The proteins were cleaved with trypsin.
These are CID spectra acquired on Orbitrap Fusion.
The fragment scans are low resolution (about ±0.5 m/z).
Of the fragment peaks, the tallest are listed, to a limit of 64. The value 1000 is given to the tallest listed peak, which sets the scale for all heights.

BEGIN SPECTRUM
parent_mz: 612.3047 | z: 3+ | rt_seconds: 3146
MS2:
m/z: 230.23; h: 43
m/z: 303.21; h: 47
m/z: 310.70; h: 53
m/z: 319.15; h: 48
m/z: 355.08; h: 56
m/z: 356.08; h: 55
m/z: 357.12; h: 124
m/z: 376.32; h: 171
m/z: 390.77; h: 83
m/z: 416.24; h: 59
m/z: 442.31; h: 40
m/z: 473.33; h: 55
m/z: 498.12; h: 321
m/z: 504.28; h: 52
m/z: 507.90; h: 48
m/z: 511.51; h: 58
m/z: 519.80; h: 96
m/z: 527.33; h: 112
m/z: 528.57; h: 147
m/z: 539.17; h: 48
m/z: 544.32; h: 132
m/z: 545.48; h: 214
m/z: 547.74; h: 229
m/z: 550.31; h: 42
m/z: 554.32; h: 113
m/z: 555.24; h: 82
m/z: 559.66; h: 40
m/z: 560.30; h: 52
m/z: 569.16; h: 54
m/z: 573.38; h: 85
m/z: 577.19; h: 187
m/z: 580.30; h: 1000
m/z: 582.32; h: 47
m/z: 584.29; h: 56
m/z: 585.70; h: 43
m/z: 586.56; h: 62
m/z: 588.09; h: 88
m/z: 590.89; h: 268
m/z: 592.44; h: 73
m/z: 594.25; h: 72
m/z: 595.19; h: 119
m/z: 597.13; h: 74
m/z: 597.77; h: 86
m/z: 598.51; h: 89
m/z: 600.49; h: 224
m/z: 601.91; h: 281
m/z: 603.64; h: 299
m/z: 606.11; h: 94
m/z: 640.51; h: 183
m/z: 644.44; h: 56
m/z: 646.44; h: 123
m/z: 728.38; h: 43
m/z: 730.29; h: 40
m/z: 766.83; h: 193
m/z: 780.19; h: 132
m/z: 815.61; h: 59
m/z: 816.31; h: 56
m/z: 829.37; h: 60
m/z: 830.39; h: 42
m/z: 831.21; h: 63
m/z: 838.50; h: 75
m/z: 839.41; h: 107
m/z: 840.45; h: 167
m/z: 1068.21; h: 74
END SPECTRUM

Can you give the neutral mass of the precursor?
The expression (m/z − 1.00728) × 3 evaluates to 1833.892 Da.

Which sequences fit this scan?
(tmt)-EM(ox)NC(cam)PETIAQIQR
Chance of being right: 99%

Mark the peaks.
b8-H2O^2+ at 601.91, b7-H2O^2+ at 545.48, b11^2+ at 766.83, y9^2+ at 528.57, b4 at 780.19, y4 at 544.32, b9^2+ at 646.44, b7^2+ at 554.32, y4-NH3 at 527.33, b4^2+ at 390.77, a3 at 592.44, y7 at 829.37, y3 at 416.24, y2 at 303.21, y6 at 728.38

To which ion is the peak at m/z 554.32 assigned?
The ion b7^2+ accounts for m/z 554.32: the first 7 residues (EMNCPET), charge 2+.

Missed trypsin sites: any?
None.

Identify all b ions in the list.
b4, b7, b9 and b11.